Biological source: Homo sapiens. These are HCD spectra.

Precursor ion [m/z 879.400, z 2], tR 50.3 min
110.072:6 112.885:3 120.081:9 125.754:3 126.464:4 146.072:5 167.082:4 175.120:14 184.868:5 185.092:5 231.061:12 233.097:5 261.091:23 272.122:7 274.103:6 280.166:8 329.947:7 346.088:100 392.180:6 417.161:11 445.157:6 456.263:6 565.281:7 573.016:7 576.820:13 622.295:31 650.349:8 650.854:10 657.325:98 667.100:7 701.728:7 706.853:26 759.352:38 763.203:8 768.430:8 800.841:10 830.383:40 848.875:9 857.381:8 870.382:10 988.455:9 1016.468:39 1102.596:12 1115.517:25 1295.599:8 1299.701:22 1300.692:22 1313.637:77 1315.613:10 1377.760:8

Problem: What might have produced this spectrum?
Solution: {"DDDVPSLWAHGFQDR": "99%"}

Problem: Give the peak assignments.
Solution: 110.07 imm. H, 120.08 imm. F, 167.08 PS-H2O internal, 175.12 y1, 185.09 PS internal, 231.06 b2, 346.09 b3, 417.16 a4, 445.16 b4, 622.30 y5, 657.33 y11 2+, 706.85 y12 2+, 759.35 y6, 830.38 y7, 870.38 prec-H2O 2+, 1016.47 y8, 1313.64 y11

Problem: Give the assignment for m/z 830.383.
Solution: That's y7 at m/z 830.383, in other words the last 7 residues (AHGFQDR), charge 1+.

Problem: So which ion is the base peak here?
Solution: You are looking at b3 at m/z 346.088, which corresponds to the first 3 residues (DDD), charge 1+.